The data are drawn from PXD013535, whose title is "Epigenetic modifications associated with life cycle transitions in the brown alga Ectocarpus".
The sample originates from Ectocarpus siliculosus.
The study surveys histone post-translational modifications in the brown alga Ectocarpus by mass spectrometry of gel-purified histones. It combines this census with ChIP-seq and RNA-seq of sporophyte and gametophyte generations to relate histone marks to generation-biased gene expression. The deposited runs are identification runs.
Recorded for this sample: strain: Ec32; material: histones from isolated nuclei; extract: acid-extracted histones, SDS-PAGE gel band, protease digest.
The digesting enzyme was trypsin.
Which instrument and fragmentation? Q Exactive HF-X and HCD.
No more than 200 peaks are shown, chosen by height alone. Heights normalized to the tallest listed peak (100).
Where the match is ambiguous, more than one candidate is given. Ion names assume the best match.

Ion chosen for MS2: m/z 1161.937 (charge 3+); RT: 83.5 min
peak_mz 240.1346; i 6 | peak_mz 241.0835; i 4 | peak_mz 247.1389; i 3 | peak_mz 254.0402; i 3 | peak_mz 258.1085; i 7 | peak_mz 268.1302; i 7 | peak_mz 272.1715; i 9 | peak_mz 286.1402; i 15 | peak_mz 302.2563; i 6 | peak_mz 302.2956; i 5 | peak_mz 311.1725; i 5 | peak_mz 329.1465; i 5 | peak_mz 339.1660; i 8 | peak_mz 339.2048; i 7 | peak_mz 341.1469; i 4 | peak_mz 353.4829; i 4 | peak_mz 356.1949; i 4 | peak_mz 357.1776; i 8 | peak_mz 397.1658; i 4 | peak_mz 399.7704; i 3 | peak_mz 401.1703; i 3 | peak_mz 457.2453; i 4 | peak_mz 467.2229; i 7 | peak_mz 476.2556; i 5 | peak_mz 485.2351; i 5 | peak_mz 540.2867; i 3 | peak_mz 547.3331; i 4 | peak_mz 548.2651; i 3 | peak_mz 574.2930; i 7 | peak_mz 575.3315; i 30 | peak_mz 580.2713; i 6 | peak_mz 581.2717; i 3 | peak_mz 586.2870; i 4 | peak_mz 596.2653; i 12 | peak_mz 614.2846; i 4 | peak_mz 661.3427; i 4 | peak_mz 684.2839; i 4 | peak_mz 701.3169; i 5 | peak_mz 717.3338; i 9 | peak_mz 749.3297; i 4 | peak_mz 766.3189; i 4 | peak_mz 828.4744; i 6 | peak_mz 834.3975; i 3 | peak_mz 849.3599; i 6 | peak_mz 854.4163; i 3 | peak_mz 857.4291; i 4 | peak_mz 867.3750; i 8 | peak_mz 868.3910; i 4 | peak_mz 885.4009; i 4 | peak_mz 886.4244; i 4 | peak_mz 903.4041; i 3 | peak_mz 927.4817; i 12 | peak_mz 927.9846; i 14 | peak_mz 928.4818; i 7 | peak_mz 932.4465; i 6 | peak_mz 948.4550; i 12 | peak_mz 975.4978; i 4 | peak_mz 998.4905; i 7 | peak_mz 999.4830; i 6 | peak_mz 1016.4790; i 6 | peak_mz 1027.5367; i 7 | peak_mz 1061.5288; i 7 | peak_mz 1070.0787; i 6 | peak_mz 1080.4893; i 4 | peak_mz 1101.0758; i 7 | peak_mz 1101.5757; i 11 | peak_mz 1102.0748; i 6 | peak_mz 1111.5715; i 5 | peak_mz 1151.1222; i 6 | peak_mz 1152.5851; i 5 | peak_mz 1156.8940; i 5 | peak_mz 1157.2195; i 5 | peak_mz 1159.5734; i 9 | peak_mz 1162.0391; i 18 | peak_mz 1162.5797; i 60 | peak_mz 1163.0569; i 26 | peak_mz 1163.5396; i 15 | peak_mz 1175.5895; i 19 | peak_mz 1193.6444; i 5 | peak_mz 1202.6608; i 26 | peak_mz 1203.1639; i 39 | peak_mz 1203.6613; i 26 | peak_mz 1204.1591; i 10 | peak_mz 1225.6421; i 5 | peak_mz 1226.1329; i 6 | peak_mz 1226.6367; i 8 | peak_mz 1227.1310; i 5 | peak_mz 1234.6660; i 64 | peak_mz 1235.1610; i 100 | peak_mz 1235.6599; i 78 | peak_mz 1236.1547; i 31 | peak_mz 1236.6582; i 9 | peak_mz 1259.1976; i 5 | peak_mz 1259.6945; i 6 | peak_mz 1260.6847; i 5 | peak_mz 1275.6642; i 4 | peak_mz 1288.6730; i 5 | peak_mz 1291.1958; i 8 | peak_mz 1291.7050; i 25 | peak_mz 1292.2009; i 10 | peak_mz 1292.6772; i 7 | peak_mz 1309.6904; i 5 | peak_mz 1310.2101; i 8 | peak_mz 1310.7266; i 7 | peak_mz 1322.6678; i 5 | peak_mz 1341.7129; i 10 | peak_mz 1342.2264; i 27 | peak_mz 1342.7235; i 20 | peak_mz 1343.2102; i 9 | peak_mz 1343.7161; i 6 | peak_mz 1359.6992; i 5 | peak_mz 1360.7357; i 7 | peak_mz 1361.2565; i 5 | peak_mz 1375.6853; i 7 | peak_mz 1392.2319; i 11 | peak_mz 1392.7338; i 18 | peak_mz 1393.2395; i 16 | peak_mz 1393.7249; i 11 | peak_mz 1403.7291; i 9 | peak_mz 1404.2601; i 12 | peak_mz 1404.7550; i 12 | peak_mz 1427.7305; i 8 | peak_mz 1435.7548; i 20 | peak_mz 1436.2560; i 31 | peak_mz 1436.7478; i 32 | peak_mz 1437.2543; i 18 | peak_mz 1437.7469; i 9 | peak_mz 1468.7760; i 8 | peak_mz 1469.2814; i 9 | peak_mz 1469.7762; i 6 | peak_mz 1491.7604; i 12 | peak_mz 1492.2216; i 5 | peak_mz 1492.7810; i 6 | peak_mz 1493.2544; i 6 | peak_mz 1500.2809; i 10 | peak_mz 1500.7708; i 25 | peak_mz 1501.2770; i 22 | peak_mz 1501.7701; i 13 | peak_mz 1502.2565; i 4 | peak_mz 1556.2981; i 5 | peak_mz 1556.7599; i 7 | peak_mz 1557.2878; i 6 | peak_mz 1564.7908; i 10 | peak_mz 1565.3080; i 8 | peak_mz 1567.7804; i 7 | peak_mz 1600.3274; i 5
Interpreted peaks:
* 580.2713 = y5
* 717.3338 = y6 +H
* 1275.6642 = y11
* 927.4817 = y16²⁺
* 1027.5367 = y18²⁺ +TV
* 1101.0758 = y19²⁺ +F
* 1234.6660 = y22²⁺ +PAV
* 1291.1958 = y23²⁺ +L
* 1341.7129 = y24²⁺ +T
* 1392.2319 = y25²⁺ +T
* 1435.7548 = y26²⁺ +S
* 1500.2809 = y27²⁺ +E
* 286.1402 = b3 +EGV
* 357.1776 = b4 +A
* 485.2351 = b5 +Q
* 614.2846 = b6 +E
* 701.3169 = b7 +S
* 903.4041 = b9 +TT
* 1016.4790 = b10 +L
* 1159.5734 = y10-NH3
* 1202.6608 = y22-CH4SO²⁺
* 1225.6421 = y22-H2O²⁺
* 1259.1976 = y23-CH4SO²⁺
* 1491.7604 = y27-NH3²⁺
* 268.1302 = b3-H2O
* 339.1660 = b4-H2O
* 467.2229 = b5-H2O
* 596.2653 = b6-H2O
* 684.2839 = b7-NH3
* 885.4009 = b9-H2O
* 998.4905 = b10-H2O
* 329.1465 = internal AQE
* 581.2717 = y5 M+1
* 927.9846 = y16²⁺ M+1
* 928.4818 = y16²⁺ M+2
* 1101.5757 = y19²⁺ M+1
* 1102.0748 = y19²⁺ M+2
* 1203.1639 = y22-CH4SO²⁺ M+1
* 1203.6613 = y22-CH4SO²⁺ M+2
* 1204.1591 = y22-CH4SO²⁺ M+3
* 1235.1610 = y22²⁺ M+1
* 1235.6599 = y22²⁺ M+2
* 1236.1547 = y22²⁺ M+3
* 1259.6945 = y23-CH4SO²⁺ M+1
* 1291.7050 = y23²⁺ M+1
* 1292.2009 = y23²⁺ M+2
* 1392.7338 = y25²⁺ M+1
* 1393.2395 = y25²⁺ M+2
* 1436.2560 = y26²⁺ M+1
* 1436.7478 = y26²⁺ M+2
* 1437.2543 = y26²⁺ M+3
* 1500.7708 = y27²⁺ M+1
* 1501.2770 = y27²⁺ M+2
* 1501.7701 = y27²⁺ M+3
Call: EGVAQESTTLPAVFTVPIRPDVVNFVHTNM[Oxidation]AK
Certainty: 0.90
Calculated monoisotopic mass: 3482.7868 Da | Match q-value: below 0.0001 | Protein's organism: Ectocarpus siliculosus | Stretches of unproven order: E1-V3, P11-V13, T15-V16, P17-D21, V22-V26, T28-K32